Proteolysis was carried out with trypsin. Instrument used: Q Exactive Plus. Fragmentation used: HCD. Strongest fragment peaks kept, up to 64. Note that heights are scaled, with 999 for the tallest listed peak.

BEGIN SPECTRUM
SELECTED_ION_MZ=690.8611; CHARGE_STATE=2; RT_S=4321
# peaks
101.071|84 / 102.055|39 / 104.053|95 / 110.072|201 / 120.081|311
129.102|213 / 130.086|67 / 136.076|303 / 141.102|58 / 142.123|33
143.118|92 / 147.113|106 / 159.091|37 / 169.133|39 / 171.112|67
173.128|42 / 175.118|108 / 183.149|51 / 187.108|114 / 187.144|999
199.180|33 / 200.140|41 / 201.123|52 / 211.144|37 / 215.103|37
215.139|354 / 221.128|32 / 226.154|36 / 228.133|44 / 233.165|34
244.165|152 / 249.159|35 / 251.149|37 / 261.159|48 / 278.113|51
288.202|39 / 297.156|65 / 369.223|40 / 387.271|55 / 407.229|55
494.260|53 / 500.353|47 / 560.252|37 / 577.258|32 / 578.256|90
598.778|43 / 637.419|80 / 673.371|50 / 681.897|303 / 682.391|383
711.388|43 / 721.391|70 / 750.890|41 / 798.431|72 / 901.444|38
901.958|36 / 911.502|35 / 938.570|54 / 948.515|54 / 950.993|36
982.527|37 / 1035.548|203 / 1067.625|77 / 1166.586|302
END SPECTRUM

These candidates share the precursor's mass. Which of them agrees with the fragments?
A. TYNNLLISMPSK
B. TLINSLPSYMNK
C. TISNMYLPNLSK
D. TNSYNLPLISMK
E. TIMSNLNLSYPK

Result: E, TIMSNLNLSYPK. Matched b and y fragment ions: 1 for A, 4 for B, 3 for C, 1 for D and 9 for E.

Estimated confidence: almost certain
Annotation: immonium M 104.053 | y1-H2O 129.102 | y1-NH3 130.086 | immonium Y 136.076 | y1 147.113 | LS-CO internal 173.128 | a2 187.144 | NL-CO internal 200.140 | LS internal 201.123 | b2 215.139 | y2-H2O 226.154 | NL internal 228.133 | y2 244.165 | y3 407.229 | y4 494.260 | y6 721.391 | y8 948.515 | y9 1035.548 | y10 1166.586